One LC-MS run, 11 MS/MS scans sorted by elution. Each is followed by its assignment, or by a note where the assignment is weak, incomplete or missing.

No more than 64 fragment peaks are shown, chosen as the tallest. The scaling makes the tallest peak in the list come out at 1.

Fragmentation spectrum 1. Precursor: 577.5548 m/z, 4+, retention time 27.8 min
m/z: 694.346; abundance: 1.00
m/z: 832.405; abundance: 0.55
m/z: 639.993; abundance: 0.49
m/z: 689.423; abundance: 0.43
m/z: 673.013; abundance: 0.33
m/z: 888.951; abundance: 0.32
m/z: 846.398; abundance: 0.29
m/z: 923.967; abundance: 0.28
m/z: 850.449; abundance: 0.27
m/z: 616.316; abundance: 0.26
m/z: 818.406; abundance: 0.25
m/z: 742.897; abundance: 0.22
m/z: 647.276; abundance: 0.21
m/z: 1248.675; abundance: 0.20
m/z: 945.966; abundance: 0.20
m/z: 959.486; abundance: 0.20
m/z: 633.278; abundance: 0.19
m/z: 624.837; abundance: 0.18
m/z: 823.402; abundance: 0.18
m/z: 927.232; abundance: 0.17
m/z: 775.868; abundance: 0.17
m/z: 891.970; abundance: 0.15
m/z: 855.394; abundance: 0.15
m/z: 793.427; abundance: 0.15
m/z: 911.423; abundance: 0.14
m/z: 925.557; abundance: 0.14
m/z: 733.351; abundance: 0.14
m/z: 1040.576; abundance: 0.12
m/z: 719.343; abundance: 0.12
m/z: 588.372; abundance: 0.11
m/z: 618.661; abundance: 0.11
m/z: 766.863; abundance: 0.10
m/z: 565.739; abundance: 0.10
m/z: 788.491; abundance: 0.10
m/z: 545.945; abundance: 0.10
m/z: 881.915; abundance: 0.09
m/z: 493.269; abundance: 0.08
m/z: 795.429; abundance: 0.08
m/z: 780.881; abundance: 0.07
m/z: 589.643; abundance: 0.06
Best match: LIYAM[+15.9949]NTHVHADHVTGTGLLK, confident, 99%
Monoisotopic mass: 2306.1841 Da
Share of listed intensity explained: 53%
Precursor neutral mass: 2306.190 Da
Ions assigned:
m/z 588.37: y6
m/z 616.32: y17^3
m/z 624.84: y12^2
m/z 639.99: y18^3
m/z 689.42: y7
m/z 694.35: y19^3
m/z 742.90: y14^2
m/z 788.49: y8
m/z 793.43: y15^2
m/z 823.40: b7
m/z 850.45: y16^2
m/z 891.97: y17-CH4SO^2
m/z 923.97: y17^2
m/z 925.56: y9
m/z 959.49: y18^2
m/z 1040.58: y10
m/z 1248.68: y12

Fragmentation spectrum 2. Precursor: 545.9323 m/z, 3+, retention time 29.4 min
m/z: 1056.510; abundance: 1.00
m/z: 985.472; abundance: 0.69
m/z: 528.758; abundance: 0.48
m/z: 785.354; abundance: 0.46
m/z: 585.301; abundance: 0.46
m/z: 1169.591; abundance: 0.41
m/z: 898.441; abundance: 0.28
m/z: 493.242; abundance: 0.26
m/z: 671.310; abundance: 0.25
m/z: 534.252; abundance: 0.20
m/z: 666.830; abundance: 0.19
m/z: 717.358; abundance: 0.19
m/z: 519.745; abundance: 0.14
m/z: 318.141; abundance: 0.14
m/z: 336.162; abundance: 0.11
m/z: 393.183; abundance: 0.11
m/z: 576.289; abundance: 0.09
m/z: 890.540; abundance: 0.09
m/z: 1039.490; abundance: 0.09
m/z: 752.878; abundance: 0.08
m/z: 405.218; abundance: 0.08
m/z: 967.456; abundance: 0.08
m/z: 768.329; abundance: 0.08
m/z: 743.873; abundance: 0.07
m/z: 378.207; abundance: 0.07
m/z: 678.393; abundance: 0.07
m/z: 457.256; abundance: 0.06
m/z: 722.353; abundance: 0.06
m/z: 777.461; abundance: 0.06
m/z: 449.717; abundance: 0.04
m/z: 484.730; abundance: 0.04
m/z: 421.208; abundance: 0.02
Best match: MATYLASLNHEETR, confident, 99%
Monoisotopic mass: 1634.7723 Da
Share of listed intensity explained: 91%
Precursor neutral mass: 1634.775 Da
Ions assigned:
m/z 336.16: y5^2
m/z 378.21: internal TYL
m/z 393.18: y6^2
m/z 449.72: y7^2
m/z 484.73: y8-NH3^2
m/z 493.24: y8^2
m/z 519.75: y9-H2O^2
m/z 528.76: y9^2
m/z 534.25: y4
m/z 576.29: y10-H2O^2
m/z 585.30: y10^2
m/z 666.83: y11^2
m/z 671.31: y5
m/z 717.36: y12^2
m/z 743.87: y13-H2O^2
m/z 752.88: y13^2
m/z 768.33: y6-NH3
m/z 785.35: y6
m/z 898.44: y7
m/z 967.46: y8-H2O
m/z 985.47: y8
m/z 1039.49: y9-NH3
m/z 1056.51: y9
m/z 1169.59: y10

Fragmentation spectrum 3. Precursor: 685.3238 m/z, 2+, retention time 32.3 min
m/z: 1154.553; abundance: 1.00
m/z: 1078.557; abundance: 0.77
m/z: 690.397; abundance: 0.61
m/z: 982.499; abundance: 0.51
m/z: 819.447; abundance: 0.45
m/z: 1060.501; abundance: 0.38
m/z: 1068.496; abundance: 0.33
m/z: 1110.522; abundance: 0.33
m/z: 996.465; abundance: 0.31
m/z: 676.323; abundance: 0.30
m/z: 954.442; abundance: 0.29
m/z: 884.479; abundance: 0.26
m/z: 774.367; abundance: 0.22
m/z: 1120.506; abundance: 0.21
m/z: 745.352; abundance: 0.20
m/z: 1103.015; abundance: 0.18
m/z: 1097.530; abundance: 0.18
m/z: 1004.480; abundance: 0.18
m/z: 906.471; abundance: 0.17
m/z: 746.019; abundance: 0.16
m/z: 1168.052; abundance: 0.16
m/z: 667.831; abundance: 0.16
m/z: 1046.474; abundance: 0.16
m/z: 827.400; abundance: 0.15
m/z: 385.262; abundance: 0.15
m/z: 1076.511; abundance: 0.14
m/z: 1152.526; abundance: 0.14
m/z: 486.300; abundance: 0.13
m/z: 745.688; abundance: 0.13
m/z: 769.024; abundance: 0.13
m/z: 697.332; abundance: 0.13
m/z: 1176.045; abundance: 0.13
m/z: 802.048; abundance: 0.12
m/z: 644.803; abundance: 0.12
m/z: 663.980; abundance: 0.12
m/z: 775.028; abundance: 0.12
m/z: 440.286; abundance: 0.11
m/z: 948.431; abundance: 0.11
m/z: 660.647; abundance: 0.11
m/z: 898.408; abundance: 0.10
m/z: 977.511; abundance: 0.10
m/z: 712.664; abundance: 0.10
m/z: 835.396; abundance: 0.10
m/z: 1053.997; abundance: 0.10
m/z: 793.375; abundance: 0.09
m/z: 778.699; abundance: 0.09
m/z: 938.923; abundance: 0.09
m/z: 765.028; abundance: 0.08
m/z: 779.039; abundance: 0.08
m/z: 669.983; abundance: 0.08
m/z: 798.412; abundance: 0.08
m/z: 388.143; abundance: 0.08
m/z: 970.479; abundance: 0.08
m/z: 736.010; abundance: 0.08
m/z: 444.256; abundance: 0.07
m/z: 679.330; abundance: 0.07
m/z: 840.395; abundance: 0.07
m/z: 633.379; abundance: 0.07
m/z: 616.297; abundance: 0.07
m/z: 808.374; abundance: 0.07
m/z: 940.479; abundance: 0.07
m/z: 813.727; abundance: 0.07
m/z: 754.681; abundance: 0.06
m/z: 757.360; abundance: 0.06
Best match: TNGDYEGFTPLR, confident, 99%
Monoisotopic mass: 1368.6310 Da
Share of listed intensity explained: 30%
Precursor neutral mass: 1368.633 Da
Ions assigned:
m/z 385.26: y3
m/z 388.14: b4
m/z 486.30: y4
m/z 633.38: y5
m/z 676.32: parent-H2O^2
m/z 690.40: y6
m/z 819.45: y7
m/z 982.50: y8
m/z 1097.53: y9
m/z 1154.55: y10

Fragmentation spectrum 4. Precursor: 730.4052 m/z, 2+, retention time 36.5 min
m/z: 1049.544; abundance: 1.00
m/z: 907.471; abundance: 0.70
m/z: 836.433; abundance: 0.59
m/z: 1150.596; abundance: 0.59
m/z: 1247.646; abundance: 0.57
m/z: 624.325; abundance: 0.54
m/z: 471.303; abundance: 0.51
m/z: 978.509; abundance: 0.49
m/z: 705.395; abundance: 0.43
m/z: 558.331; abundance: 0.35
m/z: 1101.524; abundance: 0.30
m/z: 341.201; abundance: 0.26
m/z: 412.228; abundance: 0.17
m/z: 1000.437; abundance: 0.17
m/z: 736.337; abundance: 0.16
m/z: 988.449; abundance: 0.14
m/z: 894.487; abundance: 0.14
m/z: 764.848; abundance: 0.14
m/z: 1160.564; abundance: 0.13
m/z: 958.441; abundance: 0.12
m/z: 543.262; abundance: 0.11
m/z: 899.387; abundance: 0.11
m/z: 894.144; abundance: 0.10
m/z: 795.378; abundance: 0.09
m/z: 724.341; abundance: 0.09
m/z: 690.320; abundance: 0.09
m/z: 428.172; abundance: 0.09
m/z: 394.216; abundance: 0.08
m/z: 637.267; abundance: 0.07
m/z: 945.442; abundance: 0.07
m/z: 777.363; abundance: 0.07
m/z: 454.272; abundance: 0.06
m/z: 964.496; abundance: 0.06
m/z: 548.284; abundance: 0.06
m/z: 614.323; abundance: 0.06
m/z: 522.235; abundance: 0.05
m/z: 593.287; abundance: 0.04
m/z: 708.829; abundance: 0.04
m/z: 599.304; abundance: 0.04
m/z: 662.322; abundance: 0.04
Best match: LVPTAAAMFSPNLK, confident, 99%
Monoisotopic mass: 1458.7905 Da
Share of listed intensity explained: 61%
Precursor neutral mass: 1458.796 Da
Ions assigned:
m/z 454.27: y4-NH3
m/z 543.26: internal PTAAAM
m/z 558.33: y5
m/z 624.33: y12^2
m/z 705.40: y6
m/z 836.43: y7
m/z 907.47: y8
m/z 978.51: y9
m/z 1049.54: y10
m/z 1150.60: y11
m/z 1247.65: y12

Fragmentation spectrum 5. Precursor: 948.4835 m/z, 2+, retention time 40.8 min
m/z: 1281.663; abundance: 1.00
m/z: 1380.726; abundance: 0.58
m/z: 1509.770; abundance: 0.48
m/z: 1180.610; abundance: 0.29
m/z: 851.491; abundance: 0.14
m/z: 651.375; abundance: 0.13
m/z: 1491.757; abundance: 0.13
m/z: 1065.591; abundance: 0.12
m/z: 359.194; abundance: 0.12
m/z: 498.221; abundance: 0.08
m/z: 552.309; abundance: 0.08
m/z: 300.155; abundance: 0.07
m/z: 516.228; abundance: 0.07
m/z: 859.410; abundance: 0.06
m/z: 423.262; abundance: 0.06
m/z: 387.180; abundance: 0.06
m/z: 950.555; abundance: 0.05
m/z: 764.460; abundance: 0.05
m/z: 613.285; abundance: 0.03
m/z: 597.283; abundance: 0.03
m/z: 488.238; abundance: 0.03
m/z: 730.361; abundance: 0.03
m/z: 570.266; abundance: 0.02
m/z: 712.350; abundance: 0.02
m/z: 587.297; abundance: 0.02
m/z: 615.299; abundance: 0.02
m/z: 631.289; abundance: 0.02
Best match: SEGLEVTDDVSIVEYLK, confident, 99%
Monoisotopic mass: 1894.9412 Da
Share of listed intensity explained: 90%
Precursor neutral mass: 1894.952 Da
Ions assigned:
m/z 300.16: internal EGL
m/z 423.26: y3
m/z 488.24: a5
m/z 498.22: b5-H2O
m/z 516.23: b5
m/z 552.31: y4
m/z 597.28: b6-H2O
m/z 615.30: b6
m/z 651.38: y5
m/z 764.46: y6
m/z 851.49: y7
m/z 950.56: y8
m/z 1065.59: y9
m/z 1180.61: y10
m/z 1281.66: y11
m/z 1380.73: y12
m/z 1491.76: y13-H2O
m/z 1509.77: y13

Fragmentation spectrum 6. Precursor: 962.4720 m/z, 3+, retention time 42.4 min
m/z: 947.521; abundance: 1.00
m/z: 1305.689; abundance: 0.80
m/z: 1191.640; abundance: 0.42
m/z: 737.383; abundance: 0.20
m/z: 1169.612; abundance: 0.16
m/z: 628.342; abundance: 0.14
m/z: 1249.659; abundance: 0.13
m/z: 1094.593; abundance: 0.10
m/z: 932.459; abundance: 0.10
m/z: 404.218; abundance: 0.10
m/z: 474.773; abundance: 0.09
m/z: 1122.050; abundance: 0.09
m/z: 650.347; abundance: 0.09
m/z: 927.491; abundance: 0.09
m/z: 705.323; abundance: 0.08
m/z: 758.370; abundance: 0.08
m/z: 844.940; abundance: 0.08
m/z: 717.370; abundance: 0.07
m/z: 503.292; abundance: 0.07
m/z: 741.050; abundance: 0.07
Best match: TVGSTGMAAGQYVDLEGGPFPLSFVQEK, fairly confident, 90%
Monoisotopic mass: 2884.3953 Da
Share of listed intensity explained: 72%
Precursor neutral mass: 2884.394 Da
Ions assigned:
m/z 404.22: y3
m/z 503.29: y4
m/z 650.35: y5
m/z 705.32: b8
m/z 737.38: y6
m/z 947.52: y8
m/z 1094.59: y9
m/z 1191.64: y10
m/z 1305.69: y12

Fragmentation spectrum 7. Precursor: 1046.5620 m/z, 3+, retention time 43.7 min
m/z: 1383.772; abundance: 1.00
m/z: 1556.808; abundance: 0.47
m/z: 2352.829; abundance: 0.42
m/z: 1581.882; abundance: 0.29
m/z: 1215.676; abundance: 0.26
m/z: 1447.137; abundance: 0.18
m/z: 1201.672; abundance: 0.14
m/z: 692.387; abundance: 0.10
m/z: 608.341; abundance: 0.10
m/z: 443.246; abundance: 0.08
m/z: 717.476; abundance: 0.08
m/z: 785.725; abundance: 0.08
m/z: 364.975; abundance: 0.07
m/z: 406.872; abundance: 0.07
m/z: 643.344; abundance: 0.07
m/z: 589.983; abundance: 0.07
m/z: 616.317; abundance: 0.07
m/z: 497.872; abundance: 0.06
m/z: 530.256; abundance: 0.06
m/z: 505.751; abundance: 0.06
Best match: AEISELITQLESKNPTPAPNEALFLLNGK, tentative, 60%; else another sequence or form, tentative, 40%
Precursor neutral mass: 3136.664 Da
Ions assigned:
m/z 530.26: b5
m/z 608.34: y11^2
m/z 692.39: y13^2
m/z 1215.68: y11
m/z 1383.77: y13
m/z 1556.81: b14
m/z 1581.88: y15

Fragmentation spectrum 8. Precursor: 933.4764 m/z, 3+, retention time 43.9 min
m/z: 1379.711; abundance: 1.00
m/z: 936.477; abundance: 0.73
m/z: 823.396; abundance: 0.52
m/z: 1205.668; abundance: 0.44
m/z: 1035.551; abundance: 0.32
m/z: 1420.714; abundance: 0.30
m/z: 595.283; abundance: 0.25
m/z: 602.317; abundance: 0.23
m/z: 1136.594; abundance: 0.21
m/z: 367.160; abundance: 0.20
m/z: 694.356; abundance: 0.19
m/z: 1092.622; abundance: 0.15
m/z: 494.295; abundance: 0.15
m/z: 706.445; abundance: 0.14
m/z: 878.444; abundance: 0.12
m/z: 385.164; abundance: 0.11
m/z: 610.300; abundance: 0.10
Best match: VPTPVVIIDQDSDPDATVLEVTFGDR, fairly confident, 90%
Monoisotopic mass: 2797.4022 Da
Share of listed intensity explained: 68%
Organism: Arabidopsis thaliana
Precursor neutral mass: 2797.407 Da
Ions assigned:
m/z 494.30: b5
m/z 595.28: y5
m/z 694.36: y6
m/z 706.45: b7
m/z 823.40: y7
m/z 936.48: y8
m/z 1035.55: y9
m/z 1136.59: y10
m/z 1379.71: b13

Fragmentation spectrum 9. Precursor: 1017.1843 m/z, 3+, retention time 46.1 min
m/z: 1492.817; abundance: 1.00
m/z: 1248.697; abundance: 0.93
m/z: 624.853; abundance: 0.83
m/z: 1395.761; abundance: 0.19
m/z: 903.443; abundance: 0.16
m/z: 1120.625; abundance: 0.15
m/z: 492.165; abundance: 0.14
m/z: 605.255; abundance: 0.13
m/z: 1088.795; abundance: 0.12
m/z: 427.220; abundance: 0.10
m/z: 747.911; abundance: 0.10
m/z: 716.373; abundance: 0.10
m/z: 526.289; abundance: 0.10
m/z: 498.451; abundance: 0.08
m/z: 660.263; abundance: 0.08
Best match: DFDNIAEVELGAPWPFPPLEATATLAHK, tentative, 60%; else another sequence or form, tentative, 40%
Precursor neutral mass: 3048.531 Da
Ions assigned:
m/z 492.17: b4
m/z 605.26: b5
m/z 624.85: y12^2
m/z 1248.70: y12
m/z 1395.76: y13
m/z 1492.82: y14

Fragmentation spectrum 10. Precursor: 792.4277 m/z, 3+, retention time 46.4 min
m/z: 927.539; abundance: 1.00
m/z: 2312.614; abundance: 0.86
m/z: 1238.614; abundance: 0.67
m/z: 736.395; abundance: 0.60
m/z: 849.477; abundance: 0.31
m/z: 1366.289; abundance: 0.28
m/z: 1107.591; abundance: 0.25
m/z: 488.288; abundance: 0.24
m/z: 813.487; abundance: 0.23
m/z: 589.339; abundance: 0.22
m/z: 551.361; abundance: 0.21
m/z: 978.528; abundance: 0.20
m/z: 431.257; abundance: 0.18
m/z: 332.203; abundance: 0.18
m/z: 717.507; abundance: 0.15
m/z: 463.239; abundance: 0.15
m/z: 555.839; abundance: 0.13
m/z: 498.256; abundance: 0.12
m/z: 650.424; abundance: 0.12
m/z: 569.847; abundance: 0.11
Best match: VPVVGVVYNPIMEELFTGVQGK, confident, 99%
Monoisotopic mass: 2374.2607 Da
Share of listed intensity explained: 64%
Precursor neutral mass: 2374.261 Da
Ions assigned:
m/z 431.26: y4
m/z 488.29: y5
m/z 551.36: b6
m/z 589.34: y6
m/z 650.42: b7
m/z 736.40: y7
m/z 813.49: b8
m/z 849.48: y8
m/z 927.54: b9
m/z 978.53: y9
m/z 1238.61: y11

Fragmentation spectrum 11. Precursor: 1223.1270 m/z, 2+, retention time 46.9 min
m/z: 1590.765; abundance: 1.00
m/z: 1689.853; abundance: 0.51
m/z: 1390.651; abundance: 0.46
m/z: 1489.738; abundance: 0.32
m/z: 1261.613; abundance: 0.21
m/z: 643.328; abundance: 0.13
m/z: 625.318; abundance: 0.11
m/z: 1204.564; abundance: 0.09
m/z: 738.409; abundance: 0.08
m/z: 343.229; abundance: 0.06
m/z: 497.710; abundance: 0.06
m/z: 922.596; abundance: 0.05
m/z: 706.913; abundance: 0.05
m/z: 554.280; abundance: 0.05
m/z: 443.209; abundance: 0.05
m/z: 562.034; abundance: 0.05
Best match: SIIEEALVTVEGFNGGEEIDPVK, fairly confident, 90%
Monoisotopic mass: 2444.2323 Da
Share of listed intensity explained: 92%
Precursor neutral mass: 2444.239 Da
Ions assigned:
m/z 343.23: y3
m/z 554.28: b5-H2O
m/z 625.32: b6-H2O
m/z 643.33: b6
m/z 738.41: b7-H2O
m/z 1204.56: y11
m/z 1261.61: y12
m/z 1390.65: y13
m/z 1489.74: y14
m/z 1590.77: y15
m/z 1689.85: y16

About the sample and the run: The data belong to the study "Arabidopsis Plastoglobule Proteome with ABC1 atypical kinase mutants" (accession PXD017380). The sample analysed here came from Arabidopsis thaliana. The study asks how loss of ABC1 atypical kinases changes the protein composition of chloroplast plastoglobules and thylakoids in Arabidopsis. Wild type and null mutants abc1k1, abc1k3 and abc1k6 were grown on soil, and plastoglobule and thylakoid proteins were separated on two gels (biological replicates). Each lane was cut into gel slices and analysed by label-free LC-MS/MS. Sample conditions: strain: Col-0; time: 2.5 weeks growth; medium: soil, 16 hour photoperiod. Proteins were digested with trypsin. Mass spectrometer: Q Exactive.